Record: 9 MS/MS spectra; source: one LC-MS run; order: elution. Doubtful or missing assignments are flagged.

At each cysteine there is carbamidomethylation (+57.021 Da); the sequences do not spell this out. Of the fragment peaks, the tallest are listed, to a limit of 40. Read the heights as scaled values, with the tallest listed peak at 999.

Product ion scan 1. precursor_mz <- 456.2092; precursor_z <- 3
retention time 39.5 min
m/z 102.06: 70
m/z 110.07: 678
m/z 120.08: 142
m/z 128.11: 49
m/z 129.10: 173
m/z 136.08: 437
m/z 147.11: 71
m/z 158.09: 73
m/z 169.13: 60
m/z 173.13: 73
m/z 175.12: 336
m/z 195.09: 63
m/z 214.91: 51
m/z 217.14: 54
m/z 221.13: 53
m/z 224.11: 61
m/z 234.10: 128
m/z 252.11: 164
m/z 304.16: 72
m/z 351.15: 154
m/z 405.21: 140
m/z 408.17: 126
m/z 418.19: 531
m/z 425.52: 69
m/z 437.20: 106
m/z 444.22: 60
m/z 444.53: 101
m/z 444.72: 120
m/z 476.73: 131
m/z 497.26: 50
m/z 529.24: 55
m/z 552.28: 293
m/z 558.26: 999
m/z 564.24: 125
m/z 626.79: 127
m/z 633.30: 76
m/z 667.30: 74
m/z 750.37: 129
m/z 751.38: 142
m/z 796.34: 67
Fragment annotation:
- 175.12: y1 +R
- 304.16: y2 +T(+27.99)
- 405.21: y3 +T
- 552.28: y4 +F
- 667.30: y5 +D
- 796.34: y6 +E
- 476.73: y7 2+ +R
- 558.26: y8 2+ +Y
- 626.79: y9 2+ +H
- 418.19: y9 3+
- 437.20: y10 3+ +G
- 252.11: b3 +GGH
- 408.17: b7 2+
- 158.09: y1-NH3
- 234.10: b3-H2O
- 224.11: a3
- 195.09: int(GH)
- 564.24: int(YRED)
- 102.06: imm(E)
- 110.07: imm(H)
- 120.08: imm(F)
- 136.08: imm(Y)
ID: GGHYREDFTT(+27.99)R - likely, 80%; GGHYREDFT(+27.99)TR - unlikely, 10%
Same sequence; the site is what is uncertain.

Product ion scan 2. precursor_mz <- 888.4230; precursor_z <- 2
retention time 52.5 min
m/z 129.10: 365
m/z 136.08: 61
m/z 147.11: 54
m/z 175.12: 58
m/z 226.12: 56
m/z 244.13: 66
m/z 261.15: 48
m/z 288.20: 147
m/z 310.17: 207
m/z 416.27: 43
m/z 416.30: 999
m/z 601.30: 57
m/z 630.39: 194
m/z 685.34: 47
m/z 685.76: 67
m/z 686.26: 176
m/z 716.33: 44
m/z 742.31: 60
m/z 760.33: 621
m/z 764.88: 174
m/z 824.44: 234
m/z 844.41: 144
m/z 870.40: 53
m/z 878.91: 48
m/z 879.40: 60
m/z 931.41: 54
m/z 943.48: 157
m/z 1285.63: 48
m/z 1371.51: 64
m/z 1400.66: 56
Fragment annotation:
- 147.11: y1 +K
- 310.17: y2 +Y
- 601.30: y4 +QY
- 716.33: y5 +D
- 844.41: y6 +K
- 943.48: y7 +V
- 1285.63: y10 +NDI
- 1400.66: y11 +D
- 764.88: y12 2+ +K
- 931.41: b8
- 129.10: y1-H2O
- 878.91: prec-H2O 2+
- 879.40: prec-NH3 2+
- 136.08: imm(Y)
ID: MDKDNDIVKDQYYK at M+1 - confident, 99%

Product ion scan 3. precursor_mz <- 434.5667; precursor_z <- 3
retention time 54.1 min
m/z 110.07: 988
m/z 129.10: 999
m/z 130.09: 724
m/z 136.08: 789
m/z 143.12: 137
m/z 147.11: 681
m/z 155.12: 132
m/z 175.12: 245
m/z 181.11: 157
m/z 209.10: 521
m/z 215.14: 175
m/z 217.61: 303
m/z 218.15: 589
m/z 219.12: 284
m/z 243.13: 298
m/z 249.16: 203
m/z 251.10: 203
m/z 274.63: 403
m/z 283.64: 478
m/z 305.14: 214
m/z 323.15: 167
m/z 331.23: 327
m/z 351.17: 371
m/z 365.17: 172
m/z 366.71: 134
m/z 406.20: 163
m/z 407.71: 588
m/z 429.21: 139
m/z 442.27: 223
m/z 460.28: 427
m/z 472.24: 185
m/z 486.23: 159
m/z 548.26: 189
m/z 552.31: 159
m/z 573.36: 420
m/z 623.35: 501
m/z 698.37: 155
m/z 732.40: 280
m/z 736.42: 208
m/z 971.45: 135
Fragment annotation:
- 147.11: y1 +K
- 218.15: y2 +A
- 331.23: y3 +L
- 460.28: y4 +E
- 573.36: y5 +I
- 365.17: b6 2+
- 971.45: b8 +IE
- 486.23: b8 2+
- 129.10: y1-H2O
- 130.09: y1-NH3
- 442.27: y4-H2O
ID: DKKATFIELAK plus a potassium ion in place of a proton (+37.956 Da), site not determined - probable, 90%

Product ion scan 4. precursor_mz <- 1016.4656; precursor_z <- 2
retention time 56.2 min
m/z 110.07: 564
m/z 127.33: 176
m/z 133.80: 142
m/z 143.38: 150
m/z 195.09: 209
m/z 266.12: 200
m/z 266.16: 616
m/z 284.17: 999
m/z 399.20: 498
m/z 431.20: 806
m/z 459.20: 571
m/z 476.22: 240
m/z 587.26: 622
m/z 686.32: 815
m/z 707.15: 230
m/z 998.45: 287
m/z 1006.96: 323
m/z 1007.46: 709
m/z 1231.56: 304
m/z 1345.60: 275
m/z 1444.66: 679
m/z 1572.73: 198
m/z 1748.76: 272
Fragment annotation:
- 284.17: y2 +HK
- 399.20: y3 +D
- 1231.56: y10
- 1345.60: y11 +N
- 1444.66: y12 +V
- 1572.73: y13 +Q
- 459.20: b4
- 587.26: b5 +Q
- 686.32: b6 +V
- 266.16: y2-H2O
- 431.20: a4
- 1006.96: prec-H2O 2+
- 1007.46: prec-NH3 2+
- 195.09: int(GH)
- 266.12: int(HQ)
- 110.07: imm(H)
ID: YTGHQVNSETCELIDHK at M+1 - probable, 90%

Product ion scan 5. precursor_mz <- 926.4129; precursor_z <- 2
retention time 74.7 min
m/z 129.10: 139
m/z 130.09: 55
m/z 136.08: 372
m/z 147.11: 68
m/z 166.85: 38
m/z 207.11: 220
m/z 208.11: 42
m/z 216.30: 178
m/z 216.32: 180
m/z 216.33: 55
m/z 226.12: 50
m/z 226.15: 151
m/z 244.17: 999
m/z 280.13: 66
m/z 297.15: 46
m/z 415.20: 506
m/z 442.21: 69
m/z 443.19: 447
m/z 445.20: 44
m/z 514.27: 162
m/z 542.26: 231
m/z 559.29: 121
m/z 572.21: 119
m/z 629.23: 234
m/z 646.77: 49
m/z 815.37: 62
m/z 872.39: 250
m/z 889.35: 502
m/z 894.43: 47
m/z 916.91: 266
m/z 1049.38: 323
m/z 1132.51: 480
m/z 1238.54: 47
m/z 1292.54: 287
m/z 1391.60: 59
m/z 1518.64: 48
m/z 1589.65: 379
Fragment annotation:
- 147.11: y1 +K
- 244.17: y2 +P
- 815.37: y8
- 872.39: y9 +G
- 1132.51: y11 +PY
- 1292.54: y12 +C
- 646.77: y12 2+
- 1391.60: y13 +V
- 226.12: b2 +QP
- 297.15: b3 +A
- 559.29: b5 +YV
- 129.10: y1-H2O
- 130.09: y1-NH3
- 226.15: y2-H2O
- 208.11: b2-H2O
- 280.13: b3-NH3
- 442.21: b4-H2O
- 443.19: b4-NH3
- 542.26: b5-NH3
- 1589.65: b15-H2O
- 916.91: prec-H2O 2+
- 415.20: int(PYGP)
- 572.21: int(PAGCAD)
- 136.08: imm(Y)
ID: QPAYVCPYGPAGCADPK at M+1 - confident, 99%

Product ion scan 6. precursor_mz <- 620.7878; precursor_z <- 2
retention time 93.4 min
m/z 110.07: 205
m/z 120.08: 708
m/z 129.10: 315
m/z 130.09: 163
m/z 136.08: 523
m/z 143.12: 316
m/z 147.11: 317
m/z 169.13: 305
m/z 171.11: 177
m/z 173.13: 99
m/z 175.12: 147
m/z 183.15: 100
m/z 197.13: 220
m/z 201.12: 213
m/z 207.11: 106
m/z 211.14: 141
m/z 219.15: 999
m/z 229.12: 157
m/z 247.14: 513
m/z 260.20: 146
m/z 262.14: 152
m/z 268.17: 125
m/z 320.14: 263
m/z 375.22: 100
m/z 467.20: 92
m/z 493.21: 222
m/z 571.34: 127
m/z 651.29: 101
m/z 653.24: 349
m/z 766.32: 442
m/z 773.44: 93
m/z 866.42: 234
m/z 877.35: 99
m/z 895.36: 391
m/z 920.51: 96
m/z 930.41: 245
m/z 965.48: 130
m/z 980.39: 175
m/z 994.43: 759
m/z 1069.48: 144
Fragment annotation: none made
ID: unidentified

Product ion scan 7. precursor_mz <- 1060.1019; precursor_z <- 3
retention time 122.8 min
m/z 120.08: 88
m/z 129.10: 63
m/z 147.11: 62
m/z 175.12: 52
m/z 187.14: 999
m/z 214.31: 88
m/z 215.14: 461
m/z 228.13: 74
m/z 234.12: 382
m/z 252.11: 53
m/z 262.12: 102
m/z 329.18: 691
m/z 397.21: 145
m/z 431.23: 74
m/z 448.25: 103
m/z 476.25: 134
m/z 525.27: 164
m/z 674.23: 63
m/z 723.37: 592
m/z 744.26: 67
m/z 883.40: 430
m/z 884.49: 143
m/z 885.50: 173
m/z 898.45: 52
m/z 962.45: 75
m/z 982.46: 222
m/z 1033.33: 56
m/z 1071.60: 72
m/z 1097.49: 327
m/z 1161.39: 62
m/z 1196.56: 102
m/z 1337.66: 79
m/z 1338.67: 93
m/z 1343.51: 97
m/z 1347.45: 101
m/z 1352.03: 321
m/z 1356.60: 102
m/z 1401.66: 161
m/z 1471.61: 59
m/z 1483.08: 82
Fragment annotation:
- 147.11: y1 +K
- 397.21: y3 +SY
- 525.27: y5 +GA
- 723.37: y7 +PT
- 883.40: y8 +C
- 982.46: y9 +V
- 1097.49: y10 +D
- 1196.56: y11 +V
- 1356.60: y12 +C
- 1471.61: y13 +D
- 215.14: b2 +TI
- 329.18: b3 +N
- 476.25: b4 +F
- 129.10: y1-H2O
- 187.14: a2
- 448.25: a4
- 228.13: int(IN)
- 234.12: int(NF-CO)
- 252.11: int(NH)
- 262.12: int(NF)
- 120.08: imm(F)
ID: TINFPM(+15.99)SCNHCEQADCVDVCPTGASYK at M+1 - probable, 90%

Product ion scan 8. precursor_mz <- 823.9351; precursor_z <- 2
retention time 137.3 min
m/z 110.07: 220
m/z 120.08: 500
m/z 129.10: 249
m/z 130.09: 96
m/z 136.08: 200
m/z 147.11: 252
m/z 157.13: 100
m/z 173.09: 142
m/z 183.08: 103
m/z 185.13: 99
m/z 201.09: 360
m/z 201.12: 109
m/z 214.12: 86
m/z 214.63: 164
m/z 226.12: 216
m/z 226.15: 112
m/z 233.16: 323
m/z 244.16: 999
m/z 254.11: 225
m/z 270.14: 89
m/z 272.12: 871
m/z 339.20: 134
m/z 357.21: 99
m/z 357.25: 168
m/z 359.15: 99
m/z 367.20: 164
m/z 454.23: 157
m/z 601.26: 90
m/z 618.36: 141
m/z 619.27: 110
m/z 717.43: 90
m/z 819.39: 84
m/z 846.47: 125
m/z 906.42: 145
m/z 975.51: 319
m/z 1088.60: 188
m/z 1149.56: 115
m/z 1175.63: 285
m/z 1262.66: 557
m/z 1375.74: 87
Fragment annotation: none made
ID: unknown

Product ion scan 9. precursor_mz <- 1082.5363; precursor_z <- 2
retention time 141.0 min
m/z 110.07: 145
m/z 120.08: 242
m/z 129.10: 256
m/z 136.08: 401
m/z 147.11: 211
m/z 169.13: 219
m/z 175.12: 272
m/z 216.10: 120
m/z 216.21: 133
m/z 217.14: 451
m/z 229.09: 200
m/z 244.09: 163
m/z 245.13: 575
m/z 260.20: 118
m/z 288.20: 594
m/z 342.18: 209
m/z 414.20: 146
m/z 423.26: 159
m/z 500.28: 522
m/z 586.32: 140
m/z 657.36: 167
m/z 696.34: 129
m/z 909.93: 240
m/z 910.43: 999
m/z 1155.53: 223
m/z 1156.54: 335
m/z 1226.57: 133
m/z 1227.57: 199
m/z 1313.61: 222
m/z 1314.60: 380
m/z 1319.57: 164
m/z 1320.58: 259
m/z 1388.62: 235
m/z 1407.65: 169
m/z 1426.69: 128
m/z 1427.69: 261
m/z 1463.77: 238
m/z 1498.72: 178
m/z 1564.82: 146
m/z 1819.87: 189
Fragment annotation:
- 147.11: y1 +K
- 260.20: y2 +L
- 423.26: y3 +Y
- 586.32: y4 +Y
- 657.36: y5 +A
- 1155.53: y9
- 1226.57: y10 +A
- 1313.61: y11 +S
- 1426.69: y12 +L
- 909.93: y16 2+
- 245.13: b2 +IM
- 129.10: y1-H2O
- 217.14: a2
- 216.10: int(SAG)
- 136.08: imm(Y)
- 910.43: y16 2+ 13C
- 1156.54: y9 13C
- 1227.57: y10 13C
- 1314.60: y11 13C
- 1427.69: y12 13C
ID: IMVGTYALSAGYYDAYYLK at M+2 - confident, 99%

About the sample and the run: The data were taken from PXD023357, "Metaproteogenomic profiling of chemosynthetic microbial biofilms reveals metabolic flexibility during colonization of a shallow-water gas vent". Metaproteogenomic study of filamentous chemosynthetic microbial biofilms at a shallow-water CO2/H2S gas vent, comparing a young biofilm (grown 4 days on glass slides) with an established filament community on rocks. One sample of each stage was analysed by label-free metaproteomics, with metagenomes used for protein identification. Sample details: organism: microbial mat metagenome (Epsilon- and Gammaproteobacteria); material: filamentous microbial biofilm; setting: shallow-water marine gas vent, about 3 m depth; extract: total protein, Laemmli buffer and urea, in-gel trypsin digest; method: label-free nanoLC-MS/MS, C18, Q Exactive HF, data-dependent acquisition. Protease: trypsin.